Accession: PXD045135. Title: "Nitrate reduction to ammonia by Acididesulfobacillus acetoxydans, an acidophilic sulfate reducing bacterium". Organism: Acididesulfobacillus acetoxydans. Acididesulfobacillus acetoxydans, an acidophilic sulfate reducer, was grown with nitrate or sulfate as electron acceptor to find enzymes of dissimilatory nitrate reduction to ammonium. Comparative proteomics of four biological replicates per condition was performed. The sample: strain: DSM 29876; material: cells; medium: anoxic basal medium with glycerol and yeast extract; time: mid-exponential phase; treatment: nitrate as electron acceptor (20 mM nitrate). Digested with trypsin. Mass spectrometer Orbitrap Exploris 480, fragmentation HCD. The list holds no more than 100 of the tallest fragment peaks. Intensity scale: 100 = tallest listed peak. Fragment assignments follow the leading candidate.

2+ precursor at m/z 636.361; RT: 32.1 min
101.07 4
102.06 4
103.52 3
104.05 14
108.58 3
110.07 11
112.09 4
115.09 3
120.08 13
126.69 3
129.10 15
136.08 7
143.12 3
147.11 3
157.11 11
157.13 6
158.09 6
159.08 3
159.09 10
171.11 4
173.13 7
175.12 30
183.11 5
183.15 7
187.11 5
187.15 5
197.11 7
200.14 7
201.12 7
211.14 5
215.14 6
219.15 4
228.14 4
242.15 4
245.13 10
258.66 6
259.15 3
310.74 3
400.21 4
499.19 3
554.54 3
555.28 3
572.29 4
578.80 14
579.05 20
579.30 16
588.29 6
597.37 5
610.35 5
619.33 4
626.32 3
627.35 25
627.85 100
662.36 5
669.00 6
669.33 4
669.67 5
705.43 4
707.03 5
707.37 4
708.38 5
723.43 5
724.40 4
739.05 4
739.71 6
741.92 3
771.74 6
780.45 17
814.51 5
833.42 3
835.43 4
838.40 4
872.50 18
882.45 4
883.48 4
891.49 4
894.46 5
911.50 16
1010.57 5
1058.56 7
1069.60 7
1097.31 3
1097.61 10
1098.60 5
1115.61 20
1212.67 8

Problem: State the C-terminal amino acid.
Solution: Arginine, symbol R.

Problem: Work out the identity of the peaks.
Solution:
| m/z | ion |
|---|---|
| 175.12 | y(1) +R |
| 662.36 | y(6) |
| 872.50 | y(8) +PL |
| 1058.56 | y(9) +W |
| 1115.61 | y(10) +G |
| 400.21 | b(3) +RGW |
| 610.35 | b(5) +PL |
| 723.43 | b(6) +L |
| 780.45 | b(7) +G |
| 911.50 | b(8) +M |
| 1010.57 | b(9) +V |
| 1097.61 | b(10) +S |
| 157.11 | y(1)-H2O |
| 158.09 | y(1)-NH3 |
| 245.13 | y(2)-NH3 |
| 1098.60 | y(10)-NH3 |
| 197.11 | b(2)-NH3 |
| 705.43 | b(6)-H2O |
| 894.46 | b(8)-NH3 |
| 1069.60 | a(10) |
| 627.35 | p-H2O(2+) |
| 627.85 | p-NH3(2+) |
| 143.12 | internal LG-CO |
| 171.11 | internal LG |
| 183.15 | internal PL-CO |
| 187.11 | internal VS |
| 211.14 | internal PL |
| 104.05 | immonium M |
| 112.09 | immonium R-NH3 |
| 159.09 | immonium W |

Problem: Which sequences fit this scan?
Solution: RGWPLLGMVSR
Probability correct: 0.99

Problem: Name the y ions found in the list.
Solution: y1, y6, y8, y9 and y10.

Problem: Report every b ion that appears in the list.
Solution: b3, b5, b6, b7, b8, b9 and b10.

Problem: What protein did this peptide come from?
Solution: Glycogen synthase (glgA, A0A8S0X0U8), residues 291 to 301.